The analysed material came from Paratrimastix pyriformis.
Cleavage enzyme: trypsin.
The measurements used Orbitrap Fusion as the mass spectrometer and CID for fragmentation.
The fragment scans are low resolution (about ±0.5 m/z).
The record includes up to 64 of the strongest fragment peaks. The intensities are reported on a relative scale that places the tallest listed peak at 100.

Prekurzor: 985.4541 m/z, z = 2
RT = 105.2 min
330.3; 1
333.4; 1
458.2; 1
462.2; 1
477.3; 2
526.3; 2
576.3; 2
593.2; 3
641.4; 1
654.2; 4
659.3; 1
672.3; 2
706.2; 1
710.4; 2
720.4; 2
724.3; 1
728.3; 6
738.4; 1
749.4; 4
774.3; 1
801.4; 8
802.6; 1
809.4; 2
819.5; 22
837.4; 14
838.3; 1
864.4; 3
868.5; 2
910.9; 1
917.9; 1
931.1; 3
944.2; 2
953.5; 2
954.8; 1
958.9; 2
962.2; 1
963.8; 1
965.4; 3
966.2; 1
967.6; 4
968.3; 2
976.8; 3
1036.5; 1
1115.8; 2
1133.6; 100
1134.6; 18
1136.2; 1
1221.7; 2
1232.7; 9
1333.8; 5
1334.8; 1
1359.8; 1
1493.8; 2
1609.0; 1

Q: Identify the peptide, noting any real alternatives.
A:
- FTLDC(+57.02)TVPATDGVMEASR (near certain)

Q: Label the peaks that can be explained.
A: 576.3 is y5-NH3+, 593.2 is y5+, 720.4 is b6-H2O+, 749.4 is y7+, 809.4 is a7+, 819.5 is b7-H2O+, 837.4 is b7+, 838.3 is b7+ isotope, 864.4 is y8+, 965.4 is y9+, 1115.8 is y11-H2O+, 1133.6 is y11+, 1134.6 is y11+ isotope, 1232.7 is y12+, 1333.8 is y13+, 1334.8 is y13+ isotope, 1493.8 is y14+

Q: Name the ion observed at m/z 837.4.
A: m/z 837.4 represents b7+, namely the first 7 residues (FTLDCTV), charge 1+.

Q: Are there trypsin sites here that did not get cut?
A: Count: 0.

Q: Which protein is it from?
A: Large ribosomal subunit protein eL22 (PAPYR_1076, A0ABQ8UVK2), residues 15 to 32.